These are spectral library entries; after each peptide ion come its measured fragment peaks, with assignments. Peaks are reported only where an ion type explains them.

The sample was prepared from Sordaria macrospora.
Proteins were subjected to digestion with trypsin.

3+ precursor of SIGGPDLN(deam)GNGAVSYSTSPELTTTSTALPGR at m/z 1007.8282
223.107	3	internal-SY-CO
227.103	13	internal-PE
251.103	3	internal-SY
312.164	6	y3-NH3
314.135	2	internal-SPE
329.193	81	y3
340.187	8	internal-PEL
442.278	25	y4
509.235	3	b6-H2O
513.316	13	y5
527.248	4	b6
614.361	11	y6
622.322	5	b7-H2O
640.327	4	b7
701.393	22	y7
755.352	2	b8
802.442	22	y8
903.489	26	y9
926.414	4	b10
966.430	3	b11-NH3
983.439	3	b11
1004.539	38	y10
1036.466	6	b12-H2O
1054.481	9	b12
1117.620	9	y11
1135.543	6	b13-H2O
1136.530	6	b13-NH3
1153.547	17	b13
1222.573	9	b14-H2O
1240.579	4	b14
1246.656	4	y12
1325.702	8	y13-H2O
1343.716	100	y13
1385.614	4	b15-H2O
1403.653	4	b15
1430.751	9	y14
1531.783	3	y15
1618.815	3	y16
1661.739	4	b18-NH3
1678.728	3	b18
Probability correct: 0.90
Competing matches: SIGGPDLNGN(deam)GAVSYSTSPELTTTSTALPGR [0.10]